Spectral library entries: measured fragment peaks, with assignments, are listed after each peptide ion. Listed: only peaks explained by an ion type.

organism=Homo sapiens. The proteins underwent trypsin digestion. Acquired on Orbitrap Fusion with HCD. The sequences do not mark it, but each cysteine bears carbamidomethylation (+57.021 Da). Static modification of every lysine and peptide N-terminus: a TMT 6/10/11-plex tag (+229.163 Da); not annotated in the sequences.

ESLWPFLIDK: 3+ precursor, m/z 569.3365
745.409 ... 100 b4
491.303 ... 62 y2
604.387 ... 60 y3
559.329 ... 59 b3
376.276 ... 44 y1
717.472 ... 32 y4
989.530 ... 28 b6
217.134 ... 19 PF-CO internal
159.092 ... 19 W immonium
245.128 ... 16 PF internal
717.412 ... 13 a4
864.541 ... 12 y5
446.245 ... 12 b2
230.170 ... 12 whole tag
531.334 ... 11 a3
358.212 ... 6 PFL internal
199.180 ... 5 LI-CO internal
1102.615 ... 5 b7
961.601 ... 4 y6
842.458 ... 4 b5
541.318 ... 3 b3-H2O
120.081 ... 3 F immonium
1074.622 ... 2 a7
418.249 ... 1 a2
227.175 ... 1 LI internal
586.378 ... 1 y3-H2O
302.695 ... 1 y3 2+
473.295 ... 1 y2-H2O
How sure: very high

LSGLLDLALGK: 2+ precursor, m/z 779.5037
230.170 ... 100 whole tag
828.504 ... 89 b6
730.503 ... 75 y5
376.276 ... 53 y1
433.298 ... 50 y2
1215.748 ... 48 y10
617.419 ... 47 y4
1012.625 ... 45 b8
343.254 ... 34 b1
546.381 ... 33 y3
941.589 ... 31 b7
600.393 ... 31 b4
845.534 ... 31 y6
315.260 ... 25 a1
713.476 ... 22 b5
958.612 ... 22 y7
1125.707 ... 18 b9
771.001 ... 18 p-H2O 2+ isotope
487.307 ... 17 b3
1128.714 ... 17 y9
430.287 ... 14 b2
770.496 ... 14 p-H2O 2+
1182.731 ... 11 b10
How sure: very high

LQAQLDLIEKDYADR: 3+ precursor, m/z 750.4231
175.119 ... 100 y1
230.170 ... 86 whole tag
524.246 ... 78 y4
898.522 ... 77 b6
676.376 ... 69 y9 2+
1038.068 ... 65 b14 2+
863.511 ... 63 b11 2+
343.255 ... 33 b1
136.075 ... 31 Y immonium
954.009 ... 28 y14 2+
945.500 ... 27 y14-NH3 2+
670.408 ... 23 b4
471.313 ... 19 b2
498.769 ... 16 y6 2+
How sure: very high

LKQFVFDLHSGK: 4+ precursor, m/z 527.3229
668.905 ... 100 b7 2+
520.329 ... 53 y3
110.071 ... 30 H immonium
725.447 ... 19 b8 2+
433.297 ... 15 y2
329.197 ... 13 y4 2+
522.820 ... 11 p-H2O 4+
537.857 ... 11 b5 2+
523.070 ... 11 p-NH3 4+
385.739 ... 9 y5 2+
251.150 ... 7 LH internal
488.323 ... 7 b4 2+
320.192 ... 7 y4-H2O 2+
343.254 ... 7 b1
376.734 ... 7 y5-H2O 2+
230.170 ... 6 whole tag
657.388 ... 5 y4
120.081 ... 5 F immonium
376.276 ... 4 y1
611.392 ... 3 b6 2+
529.653 ... 3 b9 3+
414.789 ... 3 b3 2+
223.155 ... 2 LH-CO internal
558.666 ... 2 b10 3+
502.317 ... 2 y3-H2O
101.071 ... 2 Q immonium
315.259 ... 2 a1
350.760 ... 2 b2 2+
How sure: very high

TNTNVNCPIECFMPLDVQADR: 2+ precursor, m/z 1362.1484
588.310 ... 100 y5
660.352 ... 62 b4
913.474 ... 62 y8
175.119 ... 48 y1
1353.628 ... 46 p-NH3 2+
1033.493 ... 45 b7
873.462 ... 43 b6
1690.787 ... 37 y14
759.420 ... 36 b5
1005.498 ... 33 a7
230.170 ... 28 whole tag
731.427 ... 24 a5
1351.608 ... 23 y11
1044.513 ... 22 y9
1965.872 ... 20 y16 isotope
445.261 ... 19 b2
331.217 ... 19 b1
546.309 ... 17 b3
1480.649 ... 17 y12
1243.635 ... 16 b9
1810.807 ... 15 b13
1964.866 ... 15 y16
1353.133 ... 14 p-H2O 2+
1372.680 ... 13 b10
703.339 ... 11 y6
489.241 ... 11 y4
1191.582 ... 11 y10
1850.820 ... 11 y15
361.182 ... 10 y3
632.357 ... 10 a4
518.313 ... 10 a3
1016.468 ... 9 b7-NH3
1215.636 ... 8 a9
1532.697 ... 8 b11
1680.772 ... 8 b12 isotope
326.171 ... 7 PLD internal
896.443 ... 7 y8-NH3
1679.772 ... 7 b12
856.439 ... 6 b6-NH3
303.222 ... 6 a1
1462.638 ... 5 y12-H2O
845.465 ... 5 a6
211.143 ... 5 PI internal
1947.834 ... 5 y16-NH3
183.149 ... 5 PI-CO internal
500.216 ... 5 CPIE internal
How sure: very high